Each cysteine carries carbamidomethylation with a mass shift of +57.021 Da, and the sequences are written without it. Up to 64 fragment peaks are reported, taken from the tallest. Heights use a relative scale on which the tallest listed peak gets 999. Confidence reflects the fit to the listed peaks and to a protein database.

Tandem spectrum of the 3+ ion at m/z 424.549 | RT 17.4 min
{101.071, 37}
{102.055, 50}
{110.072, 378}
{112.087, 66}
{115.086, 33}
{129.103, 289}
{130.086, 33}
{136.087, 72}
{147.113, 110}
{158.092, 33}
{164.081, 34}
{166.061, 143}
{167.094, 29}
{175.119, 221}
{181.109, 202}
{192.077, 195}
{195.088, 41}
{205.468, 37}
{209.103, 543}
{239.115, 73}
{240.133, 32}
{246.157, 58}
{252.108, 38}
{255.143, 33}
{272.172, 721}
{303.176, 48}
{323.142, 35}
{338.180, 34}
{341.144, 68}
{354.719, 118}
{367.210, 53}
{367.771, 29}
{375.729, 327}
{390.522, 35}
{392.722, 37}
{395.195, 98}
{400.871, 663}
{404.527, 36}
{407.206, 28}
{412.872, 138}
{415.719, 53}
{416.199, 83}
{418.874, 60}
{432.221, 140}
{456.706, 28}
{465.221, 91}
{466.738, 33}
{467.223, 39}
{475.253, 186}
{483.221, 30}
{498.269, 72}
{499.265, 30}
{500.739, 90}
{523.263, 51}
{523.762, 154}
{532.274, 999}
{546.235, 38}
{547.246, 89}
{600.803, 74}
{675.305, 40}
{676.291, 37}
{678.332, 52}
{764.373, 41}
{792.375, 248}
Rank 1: AHNSHARPEPR
Conf.: 99%
Other contenders: none in contention
PTMs: none
Matched intensity: 58%
Backbone bonds with an ion: 6 of 10
Source protein: Ubiquitin carboxyl-terminal hydrolase BAP1 (BAP1, Q92560)
Location: 140-150
Protein's organism: Homo sapiens
Measured neutral mass: 1270.625 Da
Fragment matches: 102.06 [imm. E]; 110.07 [imm. H]; 112.09 [imm. R-NH3]; 158.09 [y1-NH3]; 175.12 [y1]; 181.11 [a2]; 209.10 [b2]; 252.11 [int(HN)]; 255.14 [y2-NH3]; 272.17 [y2]; 400.87 [y10^3+]; 418.87 [p-NH3^3+]; 466.74 [y8-NH3^2+]; 475.25 [y8^2+]; 498.27 [y4]; 500.74 [b9^2+]; 523.26 [y9-H2O^2+]; 523.76 [y9-NH3^2+]; 532.27 [y9^2+]; 600.80 [y10^2+]

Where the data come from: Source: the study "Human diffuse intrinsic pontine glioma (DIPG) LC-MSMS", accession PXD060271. The sample was sourced from Homo sapiens. Protein digestion was performed with trypsin. The peptide ions were fragmented by HCD; the mass spectrometer was Q Exactive HF.